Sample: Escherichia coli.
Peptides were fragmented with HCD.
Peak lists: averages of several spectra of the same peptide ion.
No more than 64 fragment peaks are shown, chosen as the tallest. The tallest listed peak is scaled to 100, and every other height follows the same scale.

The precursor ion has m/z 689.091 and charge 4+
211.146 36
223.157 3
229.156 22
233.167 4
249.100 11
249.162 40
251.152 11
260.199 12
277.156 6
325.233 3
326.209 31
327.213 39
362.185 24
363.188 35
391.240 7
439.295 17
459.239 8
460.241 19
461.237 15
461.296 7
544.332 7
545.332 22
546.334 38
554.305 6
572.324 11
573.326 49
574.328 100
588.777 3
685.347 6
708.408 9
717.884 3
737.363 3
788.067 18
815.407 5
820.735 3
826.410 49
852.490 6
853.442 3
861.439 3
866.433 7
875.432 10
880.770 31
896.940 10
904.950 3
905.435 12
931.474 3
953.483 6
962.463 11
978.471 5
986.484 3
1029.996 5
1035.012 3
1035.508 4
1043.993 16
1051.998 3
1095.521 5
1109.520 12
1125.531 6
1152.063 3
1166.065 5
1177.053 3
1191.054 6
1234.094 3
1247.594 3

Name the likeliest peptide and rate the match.
LYDGRTGEQFERPVTVGYMYMLK [99%]

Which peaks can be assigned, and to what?
a2 = 249.162, y2 = 260.199, b2 = 277.156, y3 = 391.240, y4 = 554.305, y5 = 685.347, y20+++ = 788.067, y21+++ = 826.410, b15-H2O++ = 866.433, b15++ = 875.432, y22+++ = 880.770, y7 = 905.435, y15++ = 931.474, b17++ = 953.483, b18++ = 1035.012, b18++ M+1 = 1035.508, b21++ = 1247.594

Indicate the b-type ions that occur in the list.
b2, b15, b17, b18 and b21.